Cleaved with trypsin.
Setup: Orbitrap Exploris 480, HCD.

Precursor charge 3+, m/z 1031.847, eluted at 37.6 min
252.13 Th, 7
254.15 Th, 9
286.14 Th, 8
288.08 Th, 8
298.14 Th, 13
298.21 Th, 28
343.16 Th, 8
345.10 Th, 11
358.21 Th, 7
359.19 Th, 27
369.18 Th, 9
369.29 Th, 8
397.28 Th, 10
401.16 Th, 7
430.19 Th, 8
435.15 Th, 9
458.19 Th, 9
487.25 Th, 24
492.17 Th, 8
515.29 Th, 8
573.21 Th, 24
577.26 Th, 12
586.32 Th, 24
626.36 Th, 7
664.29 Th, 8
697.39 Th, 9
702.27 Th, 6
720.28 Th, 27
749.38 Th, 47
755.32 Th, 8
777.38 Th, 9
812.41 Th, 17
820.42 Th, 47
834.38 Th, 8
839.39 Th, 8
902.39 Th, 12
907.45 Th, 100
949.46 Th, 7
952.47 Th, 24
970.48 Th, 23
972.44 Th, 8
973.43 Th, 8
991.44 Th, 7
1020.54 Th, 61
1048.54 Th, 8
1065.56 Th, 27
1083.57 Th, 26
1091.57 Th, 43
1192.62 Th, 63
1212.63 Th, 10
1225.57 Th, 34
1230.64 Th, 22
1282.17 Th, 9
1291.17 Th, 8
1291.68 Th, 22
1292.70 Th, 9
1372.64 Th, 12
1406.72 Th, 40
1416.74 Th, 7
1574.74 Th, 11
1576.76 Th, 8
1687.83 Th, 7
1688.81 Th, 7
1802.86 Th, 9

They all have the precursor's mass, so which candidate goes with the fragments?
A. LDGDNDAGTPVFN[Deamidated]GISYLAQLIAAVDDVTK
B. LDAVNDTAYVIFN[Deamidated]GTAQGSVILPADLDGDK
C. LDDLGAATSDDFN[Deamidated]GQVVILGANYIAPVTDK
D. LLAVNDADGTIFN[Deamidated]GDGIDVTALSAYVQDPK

(D)
Matching the b and y ions to the spectrum gives 2 for A, 0 for B, 2 for C and 22 for D.

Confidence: 90%
Peak assignments: y8 (907.45) | y11 (1192.62) | y9 (1020.54) | y6 (749.38) | y7 (820.42) | y10 (1091.57) | y13 (1406.72) | b3 (298.21) | b11-H2O (1065.56) | y3 (359.19) | b11 (1083.57) | y4 (487.25) | y5 (586.32) | b10-H2O (952.47) | b10 (970.48) | b12 (1230.64) | y12 (1291.68) | b8 (812.41) | b16 (1574.74) | internal N[Deamidated]GDG (345.10) | b12-H2O (1212.63) | b4 (397.28) | internal FN[Deamidated]GD (435.15) | b7 (697.39) | b18 (1802.86) | a4 (369.29) | internal VQD (343.16) | internal N[Deamidated]GD (288.08) | internal DGI (286.14) | internal DGID (401.16) | b6 (626.36) | b17 (1687.83)